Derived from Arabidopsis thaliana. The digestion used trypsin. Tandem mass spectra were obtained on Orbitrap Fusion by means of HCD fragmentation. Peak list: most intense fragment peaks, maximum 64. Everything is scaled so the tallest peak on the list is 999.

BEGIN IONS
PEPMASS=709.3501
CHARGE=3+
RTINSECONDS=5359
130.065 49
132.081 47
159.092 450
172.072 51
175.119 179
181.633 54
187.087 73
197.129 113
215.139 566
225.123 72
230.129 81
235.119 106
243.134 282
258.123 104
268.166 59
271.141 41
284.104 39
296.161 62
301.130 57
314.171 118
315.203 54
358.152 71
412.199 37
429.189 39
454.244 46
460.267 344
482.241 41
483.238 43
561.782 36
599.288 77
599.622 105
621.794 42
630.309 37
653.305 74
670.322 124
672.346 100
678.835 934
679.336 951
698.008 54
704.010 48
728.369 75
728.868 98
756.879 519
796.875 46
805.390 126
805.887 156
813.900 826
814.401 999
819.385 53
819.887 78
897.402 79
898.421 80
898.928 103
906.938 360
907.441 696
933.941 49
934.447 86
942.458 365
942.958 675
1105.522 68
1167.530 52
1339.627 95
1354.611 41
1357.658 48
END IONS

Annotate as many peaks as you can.
W immonium (159.092) | NG internal (172.072) | y(1) (175.119) | VP internal (197.129) | a(2) (215.139) | b(2)-H2O (225.123) | AW-CO internal (230.129) | PH internal (235.119) | b(2) (243.134) | AW internal (258.123) | NGV internal (271.141) | b(3)-H2O (296.161) | WN internal (301.130) | b(3) (314.171) | WNG internal (358.152) | AWNG internal (429.189) | y(3) (460.267) | b(4)-H2O (482.241) | y(8)(2+) (561.782) | y(9)-NH3(2+) (621.794) | y(9)(2+) (630.309) | b(6)-H2O (653.305) | y(10)-NH3(2+) (670.322) | y(5) (672.346) | y(10)(2+) (678.835) | y(10)(2+) iso1 (679.336) | y(11)(2+) (728.369) | y(11)(2+) iso1 (728.868) | y(12)(2+) (756.879) | y(13)-NH3(2+) (805.390) | y(13)-NH3(2+) iso1 (805.887) | y(13)(2+) (813.900) | y(13)(2+) iso1 (814.401) | y(14)-NH3(2+) (898.421) | y(14)-NH3(2+) iso1 (898.928) | y(14)(2+) (906.938) | y(14)(2+) iso1 (907.441) | y(15)-NH3(2+) (933.941) | y(15)-NH3(2+) iso1 (934.447) | y(15)(2+) (942.458) | y(15)(2+) iso1 (942.958) | y(8)-NH3 (1105.522) | y(10)-NH3 (1339.627)

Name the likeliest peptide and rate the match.
ELAWNGVPHYMRPDVWR 0.99

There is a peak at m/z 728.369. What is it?
m/z 728.369 is identified as y(11)(2+), representing the last 11 residues (VPHYMRPDVWR), charge 2+.

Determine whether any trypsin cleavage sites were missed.
None were missed.

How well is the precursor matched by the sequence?
The theoretical m/z is 709.3511, which gives an error of -1.5 ppm.